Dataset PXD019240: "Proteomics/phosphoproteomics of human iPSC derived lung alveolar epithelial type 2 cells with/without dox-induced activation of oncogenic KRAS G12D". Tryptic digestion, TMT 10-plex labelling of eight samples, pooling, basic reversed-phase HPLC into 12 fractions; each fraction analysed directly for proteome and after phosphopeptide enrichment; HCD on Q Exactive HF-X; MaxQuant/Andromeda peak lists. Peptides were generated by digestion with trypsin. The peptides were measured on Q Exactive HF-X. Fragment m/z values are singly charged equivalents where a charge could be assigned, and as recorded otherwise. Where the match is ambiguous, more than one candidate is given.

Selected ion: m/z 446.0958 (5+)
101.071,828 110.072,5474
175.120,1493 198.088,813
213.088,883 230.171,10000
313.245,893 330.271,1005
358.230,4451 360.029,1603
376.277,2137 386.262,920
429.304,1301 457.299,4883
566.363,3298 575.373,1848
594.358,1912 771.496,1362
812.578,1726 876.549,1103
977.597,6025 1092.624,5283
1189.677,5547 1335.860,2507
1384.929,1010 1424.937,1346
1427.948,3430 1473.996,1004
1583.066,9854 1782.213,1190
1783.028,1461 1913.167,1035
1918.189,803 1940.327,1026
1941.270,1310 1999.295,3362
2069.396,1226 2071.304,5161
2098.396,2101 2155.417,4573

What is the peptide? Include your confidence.
AGGTK[TMT6plex]PK[TMT6plex]K[TMT6plex]PVGAAK[TMT6plex] 0.99

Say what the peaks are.
whole tag	230.171
y9	1583.066
y13	2155.417
y1	376.277
y12	2098.396
y4	575.373
int(K[TMT6plex]PK[TMT6plex])	812.578
y6	771.496
y2-H2O	429.304
y10	1940.327
a2	101.071

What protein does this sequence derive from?
Histone H1.2 (H1-2, P16403), residues 123 to 136.

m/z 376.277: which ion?
m/z 376.277 is identified as y1, representing the last residue (K), charge 1+.

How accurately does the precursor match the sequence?
The calculated m/z equals 446.0952; accordingly, the error equals +1.4 ppm.